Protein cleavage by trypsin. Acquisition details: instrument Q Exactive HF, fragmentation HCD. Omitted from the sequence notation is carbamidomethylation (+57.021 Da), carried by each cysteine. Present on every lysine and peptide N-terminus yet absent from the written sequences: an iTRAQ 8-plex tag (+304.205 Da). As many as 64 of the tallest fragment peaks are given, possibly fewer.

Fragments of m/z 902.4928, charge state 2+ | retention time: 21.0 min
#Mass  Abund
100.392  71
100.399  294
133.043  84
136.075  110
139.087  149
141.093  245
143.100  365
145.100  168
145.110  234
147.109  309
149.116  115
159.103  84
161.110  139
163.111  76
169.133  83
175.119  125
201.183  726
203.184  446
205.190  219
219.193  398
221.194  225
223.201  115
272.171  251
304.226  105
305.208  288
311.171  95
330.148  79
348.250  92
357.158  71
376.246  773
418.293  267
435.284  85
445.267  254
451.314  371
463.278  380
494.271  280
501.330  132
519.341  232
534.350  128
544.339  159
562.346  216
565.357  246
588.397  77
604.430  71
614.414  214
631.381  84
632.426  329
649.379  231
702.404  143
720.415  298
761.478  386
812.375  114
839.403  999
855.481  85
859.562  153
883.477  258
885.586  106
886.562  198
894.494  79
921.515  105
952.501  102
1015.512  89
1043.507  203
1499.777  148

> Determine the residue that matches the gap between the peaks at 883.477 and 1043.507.
The two peaks differ by 160.030; this matches cysteine (C) with carbamidomethylation, residue mass 160.031.

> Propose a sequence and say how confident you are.
ASVSAYCPVNK (99%)

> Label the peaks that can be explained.
b1 376.25
y4 761.48
b2 463.28
y1 451.31
b5 720.42
whole tag 305.21
b6 883.48
b2-H2O 445.27
y2 565.36
b4 649.38
b3 562.35
b7 1043.51
b3-H2O 544.34
b5-H2O 702.40
a3 534.35
Y immonium 136.08
y5 921.52
PVN internal 311.17
a1 348.25
a7 1015.51
a6 855.48
a2 435.28
C(cam) immonium 133.04
CPV internal 357.16

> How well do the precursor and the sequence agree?
The error is -5.5 ppm relative to the theoretical m/z of 902.4978.

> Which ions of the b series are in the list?
b1, b2, b3, b4, b5, b6 and b7.

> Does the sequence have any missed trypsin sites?
Missed cleavages: none.

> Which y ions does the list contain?
y1, y2, y4 and y5.